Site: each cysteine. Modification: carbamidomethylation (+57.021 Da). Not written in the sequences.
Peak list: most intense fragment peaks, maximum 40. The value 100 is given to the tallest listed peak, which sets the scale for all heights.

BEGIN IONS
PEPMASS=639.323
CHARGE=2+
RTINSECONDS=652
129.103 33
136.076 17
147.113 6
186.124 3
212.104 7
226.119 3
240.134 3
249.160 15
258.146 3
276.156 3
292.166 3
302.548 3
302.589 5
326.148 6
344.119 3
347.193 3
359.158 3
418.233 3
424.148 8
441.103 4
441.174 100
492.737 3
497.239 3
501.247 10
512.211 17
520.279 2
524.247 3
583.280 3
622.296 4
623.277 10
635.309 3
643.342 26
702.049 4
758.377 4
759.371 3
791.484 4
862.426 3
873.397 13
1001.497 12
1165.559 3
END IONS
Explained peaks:
  129.103 y1-H2O
  136.076 immonium Y
  147.113 y1
  249.160 a2
  258.146 y2-H2O
  276.156 y2
  347.193 y3
  359.158 int KDD
  418.233 y4
  492.737 b9-H2O 2+
  497.239 int PQAAE
  501.247 y9 2+
  520.279 b4
  635.309 b5
  643.342 y6
  758.377 y7
  873.397 y8
  1001.497 y9
Rank 1: LYKDDPQAAEK
Probability: 99%
Mods: none
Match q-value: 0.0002
Protein: 3-hydroxyacyl-CoA dehydrogenase (GEV33_005466, A0A8J6LDV3)
Residues: 75-85
Taxon: Tenebrio molitor
Measured neutral mass: 1276.631 Da

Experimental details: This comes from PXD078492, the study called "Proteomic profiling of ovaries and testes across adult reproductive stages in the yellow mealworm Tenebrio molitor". Species of origin: Tenebrio molitor. Gonad proteins digested to peptides; EASY-nLC 1200 with C18 trap and 15 cm analytical column, 120-min gradient, Q Exactive HF, data-dependent acquisition. Experimental condition: material: ovary; time: 1 days post-eclosion. The peptides come from proteins digested with trypsin. Precursors were fragmented using HCD; instrument: Q Exactive HF.